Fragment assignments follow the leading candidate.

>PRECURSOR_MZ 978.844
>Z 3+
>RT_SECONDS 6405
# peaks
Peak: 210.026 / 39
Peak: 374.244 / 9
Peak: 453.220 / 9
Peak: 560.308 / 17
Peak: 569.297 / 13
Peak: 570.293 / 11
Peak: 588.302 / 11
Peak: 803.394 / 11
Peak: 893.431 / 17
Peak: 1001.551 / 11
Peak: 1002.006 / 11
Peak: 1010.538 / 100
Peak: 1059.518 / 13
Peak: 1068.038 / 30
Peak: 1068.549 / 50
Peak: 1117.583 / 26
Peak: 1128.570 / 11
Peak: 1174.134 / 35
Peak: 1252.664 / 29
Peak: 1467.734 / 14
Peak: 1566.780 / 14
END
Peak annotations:
374.24: y3
560.31: y5
570.29: b7-H2O
588.30: b7
803.39: y7
1001.55: y9
1002.01: y19-NH3^2
1010.54: y19^2
1059.52: y20-NH3^2
1068.04: y20^2
1068.55: y20^2+i
1117.58: y21^2
1174.13: y22^2
1467.73: y13
1566.78: y14
Proposed peptide: SSLGSGVLVDPSGIVVTNNHVVQDADQVK (0.90)
Modifications: none
Formula: C125H208N36O45
Intensity explained: 75%
Cleavages seen: 10 of 28
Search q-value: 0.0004
Order not fixed by the main ion series: S1-V7, P11-V15, T17-H20, Q23-D24, A25-D26, Q27-K29

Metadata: Digestion enzyme: trypsin. Acquired on Q Exactive.